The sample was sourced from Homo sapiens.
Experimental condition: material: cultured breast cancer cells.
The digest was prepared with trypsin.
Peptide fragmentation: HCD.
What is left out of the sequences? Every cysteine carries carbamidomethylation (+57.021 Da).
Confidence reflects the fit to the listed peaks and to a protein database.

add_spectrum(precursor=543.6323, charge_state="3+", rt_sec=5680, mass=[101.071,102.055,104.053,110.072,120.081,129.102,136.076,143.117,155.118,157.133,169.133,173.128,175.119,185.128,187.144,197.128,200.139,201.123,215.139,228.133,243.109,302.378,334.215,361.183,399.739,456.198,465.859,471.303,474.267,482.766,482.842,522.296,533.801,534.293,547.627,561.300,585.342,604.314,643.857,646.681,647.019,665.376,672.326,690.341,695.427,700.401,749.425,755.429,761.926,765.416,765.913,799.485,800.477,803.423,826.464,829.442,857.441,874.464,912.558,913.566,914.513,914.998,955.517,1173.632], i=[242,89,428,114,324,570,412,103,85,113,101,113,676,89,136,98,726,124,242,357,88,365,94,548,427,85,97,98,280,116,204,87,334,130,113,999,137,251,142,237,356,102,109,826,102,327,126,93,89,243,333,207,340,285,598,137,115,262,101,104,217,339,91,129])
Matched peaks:
- 175.12: y1
- 361.18: y3
- 474.27: y4
- 561.30: y5
- 690.34: y6
- 803.42: y7
- 874.46: y8
- 1173.63: y10
- 749.43: y13++
- 755.43: b6
- 826.46: b7
- 672.33: y6-H2O
- 857.44: y8-NH3
- 695.43: internal PVKWIA
- 102.06: imm E
- 104.05: imm M
Peptide call: MPVKWIAIESLADR
Match confidence: 99%
Elemental formula: C74H121N19O20S
Calculated mass: 1627.8756 Da
Measured neutral mass: 1627.875 Da